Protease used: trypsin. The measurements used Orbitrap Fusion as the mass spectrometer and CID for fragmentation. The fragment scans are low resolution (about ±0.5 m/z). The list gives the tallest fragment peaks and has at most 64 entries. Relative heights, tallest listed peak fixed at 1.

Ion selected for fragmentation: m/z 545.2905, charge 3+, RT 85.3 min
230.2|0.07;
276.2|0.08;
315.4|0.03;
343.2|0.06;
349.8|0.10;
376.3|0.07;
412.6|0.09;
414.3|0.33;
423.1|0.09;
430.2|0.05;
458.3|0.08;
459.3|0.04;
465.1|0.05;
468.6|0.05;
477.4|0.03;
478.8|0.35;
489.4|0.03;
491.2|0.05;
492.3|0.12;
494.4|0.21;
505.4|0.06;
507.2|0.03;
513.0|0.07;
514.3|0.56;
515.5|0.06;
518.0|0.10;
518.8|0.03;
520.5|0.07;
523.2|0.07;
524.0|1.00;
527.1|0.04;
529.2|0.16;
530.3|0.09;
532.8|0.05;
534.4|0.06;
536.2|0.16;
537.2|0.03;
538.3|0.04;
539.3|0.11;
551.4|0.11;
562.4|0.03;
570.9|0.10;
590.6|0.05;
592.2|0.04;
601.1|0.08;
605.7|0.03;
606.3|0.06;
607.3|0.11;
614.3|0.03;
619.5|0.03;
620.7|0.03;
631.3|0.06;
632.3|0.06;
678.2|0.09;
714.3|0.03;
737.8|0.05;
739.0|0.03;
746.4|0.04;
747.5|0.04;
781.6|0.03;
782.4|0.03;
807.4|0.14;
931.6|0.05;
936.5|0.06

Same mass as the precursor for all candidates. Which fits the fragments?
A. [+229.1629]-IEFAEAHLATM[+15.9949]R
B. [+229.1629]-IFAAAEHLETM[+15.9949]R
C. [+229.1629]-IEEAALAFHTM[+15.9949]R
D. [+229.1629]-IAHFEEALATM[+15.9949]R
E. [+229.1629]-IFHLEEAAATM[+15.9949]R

Choice D, [+229.1629]-IAHFEEALATM[+15.9949]R. How many b and y ions does each candidate match? 8 for A, 7 for B, 4 for C, 16 for D and 5 for E.

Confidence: 99%
Marked peaks: 423.1 (y3) | 494.4 (y4) | 607.3 (y5) | 678.2 (y6) | 807.4 (y7) | 936.5 (y8) | 343.2 (b1) | 414.3 (b2) | 551.4 (b3) | 349.8 (b4²⁺) | 478.8 (b6²⁺) | 514.3 (b7²⁺) | 570.9 (b8²⁺) | 606.3 (b9²⁺) | 315.4 (a1) | 539.3 (precursor-H2O³⁺)